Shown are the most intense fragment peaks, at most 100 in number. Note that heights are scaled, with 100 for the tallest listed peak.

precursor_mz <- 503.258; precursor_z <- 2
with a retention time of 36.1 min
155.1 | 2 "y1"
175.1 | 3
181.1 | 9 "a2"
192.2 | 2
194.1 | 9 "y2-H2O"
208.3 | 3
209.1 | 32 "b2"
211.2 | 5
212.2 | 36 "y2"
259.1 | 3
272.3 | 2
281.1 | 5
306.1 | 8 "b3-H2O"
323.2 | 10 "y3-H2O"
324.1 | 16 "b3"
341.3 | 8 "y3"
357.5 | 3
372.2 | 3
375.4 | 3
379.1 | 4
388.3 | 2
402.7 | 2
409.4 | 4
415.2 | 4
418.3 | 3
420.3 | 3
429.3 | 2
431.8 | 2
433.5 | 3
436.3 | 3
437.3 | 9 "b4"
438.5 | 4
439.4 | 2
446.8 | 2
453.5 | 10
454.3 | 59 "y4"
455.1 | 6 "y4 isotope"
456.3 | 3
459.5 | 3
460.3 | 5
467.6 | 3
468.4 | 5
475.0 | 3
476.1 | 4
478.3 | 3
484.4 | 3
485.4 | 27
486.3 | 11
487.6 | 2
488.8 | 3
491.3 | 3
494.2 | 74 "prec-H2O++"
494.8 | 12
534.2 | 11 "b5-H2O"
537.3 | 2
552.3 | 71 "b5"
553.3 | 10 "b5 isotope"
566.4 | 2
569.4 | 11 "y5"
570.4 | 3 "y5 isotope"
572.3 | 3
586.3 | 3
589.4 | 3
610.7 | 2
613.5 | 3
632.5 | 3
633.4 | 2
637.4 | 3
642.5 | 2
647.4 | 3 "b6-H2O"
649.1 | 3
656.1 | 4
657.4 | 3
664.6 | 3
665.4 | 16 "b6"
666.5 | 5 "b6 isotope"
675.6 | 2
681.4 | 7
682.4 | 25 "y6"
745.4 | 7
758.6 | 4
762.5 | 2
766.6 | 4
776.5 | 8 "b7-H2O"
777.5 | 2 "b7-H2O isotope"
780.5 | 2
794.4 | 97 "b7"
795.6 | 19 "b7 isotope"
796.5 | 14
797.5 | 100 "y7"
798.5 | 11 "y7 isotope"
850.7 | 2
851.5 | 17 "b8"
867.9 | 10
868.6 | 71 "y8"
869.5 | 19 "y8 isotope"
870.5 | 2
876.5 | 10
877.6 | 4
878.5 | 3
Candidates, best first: {"HADIDLEGK(+8)": "very high"}
Modified residues: a heavy SILAC label on K9; Formula: C36[13C]6H68N10[15N]2O16; Bond coverage: 8 of 8; Protein's organism: Staphylococcus aureus; Precursor neutral mass: 1004.501 Da; Order not fixed by the main ion series: none

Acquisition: Sample origin: Staphylococcus aureus subsp. aureus str. Newman. Enzyme: trypsin. Method used for fragmentation: CID. The fragment scans are low resolution (about ±0.5 m/z).